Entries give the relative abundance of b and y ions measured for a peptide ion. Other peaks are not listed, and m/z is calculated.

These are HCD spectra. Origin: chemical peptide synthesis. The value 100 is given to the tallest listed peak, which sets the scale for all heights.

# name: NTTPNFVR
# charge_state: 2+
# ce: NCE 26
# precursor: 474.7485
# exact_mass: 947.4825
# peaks
(175.119 10) = y1+
(216.098 28) = b2+
(274.187 2) = y2+
(316.679 13) = y5++
(317.146 4) = b3+
(367.203 9) = y6++
(421.256 1) = y3+
(535.299 3) = y4+
(632.352 100) = y5+
(733.399 40) = y6+
(834.447 3) = y7+
END

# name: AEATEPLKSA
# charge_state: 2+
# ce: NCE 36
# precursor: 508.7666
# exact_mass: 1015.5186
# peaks
(177.087 15) = y2+
(201.087 100) = b2+
(258.163 3) = y5++
(272.124 15) = b3+
(305.182 44) = y3+
(373.172 4) = b4+
(418.266 5) = y4+
(515.319 82) = y5+
(644.361 4) = y6+
(745.409 9) = y7+
(816.446 22) = y8+
(927.478 3) = b9+
(945.489 3) = y9+
END

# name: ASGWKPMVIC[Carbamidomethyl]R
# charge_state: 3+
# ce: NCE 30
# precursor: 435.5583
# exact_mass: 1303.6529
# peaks
(159.076 9) = b2+
(175.119 9) = y1+
(224.620 1) = y3++
(335.150 8) = y2+
(388.201 5) = y6++
(448.234 19) = y3+
(452.249 11) = y7++
(530.272 1) = b5+
(545.288 1) = y8++
(547.302 10) = y4+
(573.799 6) = y9++
(617.315 15) = y10++
(678.343 6) = y5+
(758.365 6) = b7+
(775.395 100) = y6+
(857.434 1) = b8+
(903.490 6) = y7+
END

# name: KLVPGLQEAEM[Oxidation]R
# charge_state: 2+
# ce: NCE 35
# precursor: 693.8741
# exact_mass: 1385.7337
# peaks
(175.119 10) = y1+
(242.186 20) = b2+
(322.154 11) = y2+
(341.255 78) = b3+
(451.197 2) = y3+
(522.234 10) = y4+
(523.750 54) = y9++
(573.285 8) = y10++
(608.413 2) = b6+
(651.277 10) = y5+
(779.335 11) = y6+
(892.419 4) = y7+
(949.441 14) = y8+
(1046.494 100) = y9+
(1065.594 2) = b10+
(1145.562 9) = y10+
(1258.646 4) = y11+
END

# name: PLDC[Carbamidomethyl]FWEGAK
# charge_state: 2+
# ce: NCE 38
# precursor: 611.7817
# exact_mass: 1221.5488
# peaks
(147.113 100) = y1+
(211.144 69) = b2+
(218.150 25) = y2+
(275.171 97) = y3+
(326.171 45) = b3+
(404.214 60) = y4+
(486.202 13) = b4+
(590.293 61) = y5+
(633.270 12) = b5+
(737.362 20) = y6+
(897.392 17) = y7+
(1012.419 39) = y8+
(1125.503 19) = y9+
END

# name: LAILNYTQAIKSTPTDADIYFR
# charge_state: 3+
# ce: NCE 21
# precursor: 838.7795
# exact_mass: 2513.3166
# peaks
(175.119 6) = y1+
(185.128 41) = b2+
(298.213 58) = b3+
(411.297 19) = b4+
(525.340 11) = b5+
(549.267 74) = y9++
(598.335 7) = y4+
(688.403 11) = b6+
(707.354 37) = y12++
(709.406 13) = b13++
(799.415 25) = y14++
(863.444 13) = y15++
(913.968 43) = y16++
(959.002 13) = b18++
(995.499 49) = y17++
(1015.544 11) = b19++
(1052.521 100) = y18++
(1097.526 93) = y9+
(1109.063 56) = y19++
(1165.605 31) = y20++
(1417.805 17) = b13+
END

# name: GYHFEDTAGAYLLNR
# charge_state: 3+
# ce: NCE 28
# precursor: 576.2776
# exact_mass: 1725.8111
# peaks
(175.119 7) = y1+
(258.169 5) = y4++
(289.162 22) = y2+
(339.700 23) = y5++
(358.151 6) = b3+
(375.219 3) = y6++
(402.246 100) = y3+
(425.672 6) = b7++
(461.190 7) = b8++
(489.701 17) = b9++
(515.330 93) = y4+
(525.220 12) = b10++
(606.751 4) = b11++
(634.262 5) = b5+
(678.393 84) = y5+
(749.289 6) = b6+
(749.430 15) = y6+
(806.452 47) = y7+
(850.337 15) = b7+
(877.489 5) = y8+
(921.374 12) = b8+
(978.395 27) = b9+
(1049.432 41) = b10+
(1212.496 9) = b11+
END

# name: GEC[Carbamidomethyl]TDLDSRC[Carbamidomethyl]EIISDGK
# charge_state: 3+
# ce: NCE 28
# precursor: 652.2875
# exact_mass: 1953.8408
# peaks
(147.113 28) = y1+
(187.071 18) = b2+
(204.134 34) = y2+
(319.161 5) = y3+
(347.102 11) = b3+
(406.193 18) = y4+
(519.277 14) = y5+
(582.788 44) = y10++
(632.361 6) = y6+
(640.301 36) = y11++
(696.843 30) = y12++
(754.357 66) = y13++
(761.404 15) = y7+
(804.880 90) = y14++
(884.896 100) = y15++
(921.435 8) = y8+
(1164.568 5) = y10+
END

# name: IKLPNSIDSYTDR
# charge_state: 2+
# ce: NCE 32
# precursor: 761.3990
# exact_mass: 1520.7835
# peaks
(175.119 10) = y1+
(242.186 28) = b2+
(290.146 1) = y2+
(355.270 28) = b3+
(391.194 2) = y3+
(554.257 2) = y4+
(584.267 23) = y10++
(640.810 11) = y11++
(641.289 21) = y5+
(653.398 1) = b6+
(704.857 4) = y12++
(756.316 12) = y6+
(869.400 5) = y7+
(956.432 11) = y8+
(1070.475 11) = y9+
(1167.528 100) = y10+
(1280.612 21) = y11+
(1408.707 1) = y12+
END

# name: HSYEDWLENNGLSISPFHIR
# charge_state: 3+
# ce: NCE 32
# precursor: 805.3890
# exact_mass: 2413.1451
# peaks
(175.119 18) = y1+
(225.098 20) = b2+
(288.203 9) = y2+
(335.195 14) = y5++
(378.711 16) = y6++
(388.162 5) = b3+
(425.262 8) = y3+
(466.201 5) = b7++
(478.769 6) = y8++
(517.204 9) = b4+
(572.330 7) = y4+
(632.231 23) = b5+
(644.765 7) = b10++
(669.383 65) = y5+
(673.276 34) = b11++
(756.415 87) = y6+
(818.310 38) = b6+
(869.499 38) = y7+
(931.394 30) = b7+
(956.531 100) = y8+
(1060.437 24) = b8+
(1069.615 14) = y9+
(1126.637 21) = y10+
(1174.480 6) = b9+
(1240.680 8) = y11+
(1345.544 16) = b11+
(1354.723 6) = y12+
END